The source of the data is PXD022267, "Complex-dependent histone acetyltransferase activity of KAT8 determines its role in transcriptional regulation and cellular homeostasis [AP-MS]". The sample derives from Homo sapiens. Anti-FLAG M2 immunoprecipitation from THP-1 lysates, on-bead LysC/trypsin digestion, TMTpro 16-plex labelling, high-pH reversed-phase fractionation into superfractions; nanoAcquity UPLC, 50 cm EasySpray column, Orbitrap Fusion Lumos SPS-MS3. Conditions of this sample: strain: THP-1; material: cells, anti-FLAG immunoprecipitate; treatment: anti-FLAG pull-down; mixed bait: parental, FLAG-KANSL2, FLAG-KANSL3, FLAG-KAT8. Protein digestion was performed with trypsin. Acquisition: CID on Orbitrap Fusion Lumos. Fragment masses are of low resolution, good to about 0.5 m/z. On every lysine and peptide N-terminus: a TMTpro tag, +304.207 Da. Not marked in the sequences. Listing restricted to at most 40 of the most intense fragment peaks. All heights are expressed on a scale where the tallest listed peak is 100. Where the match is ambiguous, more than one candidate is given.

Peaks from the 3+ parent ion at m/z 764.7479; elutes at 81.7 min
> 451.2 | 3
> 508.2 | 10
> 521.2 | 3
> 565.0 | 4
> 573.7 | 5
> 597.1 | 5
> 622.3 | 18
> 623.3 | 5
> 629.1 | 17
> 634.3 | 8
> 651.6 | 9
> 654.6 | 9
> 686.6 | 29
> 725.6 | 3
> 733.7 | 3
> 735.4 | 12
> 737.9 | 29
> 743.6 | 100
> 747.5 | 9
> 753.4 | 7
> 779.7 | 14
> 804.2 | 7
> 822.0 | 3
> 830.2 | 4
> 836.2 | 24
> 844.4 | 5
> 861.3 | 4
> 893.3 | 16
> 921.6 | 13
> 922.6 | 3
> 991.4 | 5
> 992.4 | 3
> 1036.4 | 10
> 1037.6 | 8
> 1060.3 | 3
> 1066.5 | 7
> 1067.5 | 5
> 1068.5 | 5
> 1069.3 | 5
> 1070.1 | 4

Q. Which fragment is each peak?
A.
451.2 → y1 +K
508.2 → y2 +G
622.3 → y3 +N
735.4 → y4 +L
1036.4 → y6 +DW
651.6 → y8^2 +HQ
521.2 → b2 +SE
634.3 → b3 +L
844.4 → b5 +PI
991.4 → b6 +M[Oxidation]
629.1 → b8^2 +HQ
686.6 → b9^2 +D
779.7 → b10^2 +W
836.2 → b11^2 +L
893.3 → b12^2 +N
921.6 → y5 or b13^2
623.3 → y3 M+1
992.4 → b6 M+1

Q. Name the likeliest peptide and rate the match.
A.
- SELPIM[Oxidation]HQDWLNGK: 0.95

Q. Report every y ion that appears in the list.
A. y1, y2, y3, y4, y6 and y8.

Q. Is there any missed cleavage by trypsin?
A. No missed cleavages.